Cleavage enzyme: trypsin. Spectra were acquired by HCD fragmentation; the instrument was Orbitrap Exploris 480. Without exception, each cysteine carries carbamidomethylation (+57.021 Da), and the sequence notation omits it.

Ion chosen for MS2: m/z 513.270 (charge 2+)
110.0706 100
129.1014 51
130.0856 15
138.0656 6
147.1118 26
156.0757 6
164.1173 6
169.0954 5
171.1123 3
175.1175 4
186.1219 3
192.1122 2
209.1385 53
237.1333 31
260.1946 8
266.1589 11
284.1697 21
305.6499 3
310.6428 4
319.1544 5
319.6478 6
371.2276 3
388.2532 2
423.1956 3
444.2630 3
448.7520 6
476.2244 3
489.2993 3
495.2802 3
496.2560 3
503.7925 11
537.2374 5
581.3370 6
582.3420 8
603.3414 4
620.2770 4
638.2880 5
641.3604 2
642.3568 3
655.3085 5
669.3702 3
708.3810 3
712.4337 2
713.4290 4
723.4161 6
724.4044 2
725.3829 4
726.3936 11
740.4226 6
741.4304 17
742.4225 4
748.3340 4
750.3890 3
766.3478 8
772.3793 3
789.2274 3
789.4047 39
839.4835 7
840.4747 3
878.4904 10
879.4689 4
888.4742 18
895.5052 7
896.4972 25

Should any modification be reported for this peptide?
No reportable modification.

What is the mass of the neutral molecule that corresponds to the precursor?
The neutral mass is 1024.525 Da, from (m/z − 1.00728) × 2.

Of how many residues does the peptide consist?
9 amino acid residues.

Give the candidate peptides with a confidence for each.
HVGENTQLK (99%)

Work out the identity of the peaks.
110.07 -> imm. H, 209.14 -> a2, 129.10 -> y1-H2O, 789.40 -> y7, 237.13 -> b2, 147.11 -> y1, 888.47 -> y8, 130.09 -> y1-NH3, 266.16 -> a3, 766.35 -> b7, 260.19 -> y2, 319.65 -> b6^2, 638.29 -> b6, 537.24 -> b5, 603.34 -> y5, 310.64 -> b6-H2O^2, 620.28 -> b6-H2O, 748.33 -> b7-H2O, 371.23 -> y3-NH3, 772.38 -> y7-NH3, 423.20 -> b4, 489.30 -> y4, 388.25 -> y3

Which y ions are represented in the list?
y1, y2, y3, y4, y5, y7 and y8.

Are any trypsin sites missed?
There are none.